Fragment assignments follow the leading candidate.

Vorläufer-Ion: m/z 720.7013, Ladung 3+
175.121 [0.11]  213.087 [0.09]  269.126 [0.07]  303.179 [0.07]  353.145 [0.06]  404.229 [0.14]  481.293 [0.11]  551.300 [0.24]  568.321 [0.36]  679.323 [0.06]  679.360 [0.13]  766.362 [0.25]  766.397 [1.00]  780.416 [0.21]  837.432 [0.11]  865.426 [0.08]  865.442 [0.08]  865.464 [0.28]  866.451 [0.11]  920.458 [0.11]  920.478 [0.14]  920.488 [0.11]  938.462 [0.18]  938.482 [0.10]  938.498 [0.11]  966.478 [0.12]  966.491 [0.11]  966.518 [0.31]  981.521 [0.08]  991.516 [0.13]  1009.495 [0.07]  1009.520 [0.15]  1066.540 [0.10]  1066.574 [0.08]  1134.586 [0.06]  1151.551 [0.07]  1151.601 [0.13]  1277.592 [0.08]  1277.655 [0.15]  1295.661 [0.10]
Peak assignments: 766.397: y6, 568.321: b6, 551.300: y4, 780.416: b8, 938.462: b10, 1277.655: b14-18, 404.229: y3, 679.360: y5, 991.516: b11-18, 1151.601: y10, 481.293: b5, 837.432: b9, 966.491: y8, 175.121: y1, 920.458: b10-18, 1295.661: b14, 1066.540: b12, 213.087: internal PD, 981.521: a11, 865.442: y7, 303.179: y2, 1009.495: b11, 1134.586: y10-17
Likeliest peptide: RPGAVSPDGTAGQTVSQFTQR 99%
PTMs: none; Calculated mass: 2159.0719 Da; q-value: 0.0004; Measured neutral mass: 2159.082 Da; Stretches of unproven order: R1-V5, P7-D8

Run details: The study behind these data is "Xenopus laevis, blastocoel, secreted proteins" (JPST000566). Sample: Xenopus laevis. The proteins were cleaved with trypsin.